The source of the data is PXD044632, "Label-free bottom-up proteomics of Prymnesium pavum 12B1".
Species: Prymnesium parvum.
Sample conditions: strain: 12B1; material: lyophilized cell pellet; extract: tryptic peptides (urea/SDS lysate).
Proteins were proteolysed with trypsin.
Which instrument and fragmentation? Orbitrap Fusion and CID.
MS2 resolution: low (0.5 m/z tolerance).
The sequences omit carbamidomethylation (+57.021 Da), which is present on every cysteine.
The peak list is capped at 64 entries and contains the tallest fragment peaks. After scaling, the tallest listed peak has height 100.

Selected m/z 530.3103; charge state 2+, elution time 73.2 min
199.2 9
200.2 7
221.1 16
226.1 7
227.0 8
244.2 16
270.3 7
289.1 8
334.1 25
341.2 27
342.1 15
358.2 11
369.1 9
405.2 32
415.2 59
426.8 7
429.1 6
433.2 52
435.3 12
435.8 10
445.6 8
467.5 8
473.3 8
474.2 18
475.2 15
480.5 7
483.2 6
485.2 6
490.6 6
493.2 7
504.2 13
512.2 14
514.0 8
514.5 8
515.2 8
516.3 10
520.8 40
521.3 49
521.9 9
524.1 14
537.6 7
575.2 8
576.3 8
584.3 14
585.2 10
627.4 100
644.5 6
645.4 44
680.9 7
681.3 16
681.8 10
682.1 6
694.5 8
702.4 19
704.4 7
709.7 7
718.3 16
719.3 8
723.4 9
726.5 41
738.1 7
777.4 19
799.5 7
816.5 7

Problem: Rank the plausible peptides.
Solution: YGLVVLGNPK
Certainty: 0.99

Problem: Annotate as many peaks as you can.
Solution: b2 = 221.1, y2-H2O = 226.1, y2 = 244.2, b3 = 334.1, y3 = 358.2, a4 = 405.2, y4 = 415.2, b4 = 433.2, precursor-H2O(2+) = 521.3, y6 = 627.4, b6 = 645.4, b7 = 702.4, y7 = 726.5, b8-NH3 = 799.5, b8 = 816.5

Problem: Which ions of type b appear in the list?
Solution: b2, b3, b4, b6, b7 and b8.

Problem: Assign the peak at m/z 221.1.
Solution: m/z 221.1 is due to b2, that is, the first 2 residues (YG), charge 1+.

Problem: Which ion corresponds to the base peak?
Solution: That's y6 at m/z 627.4, in other words the last 6 residues (VLGNPK), charge 1+.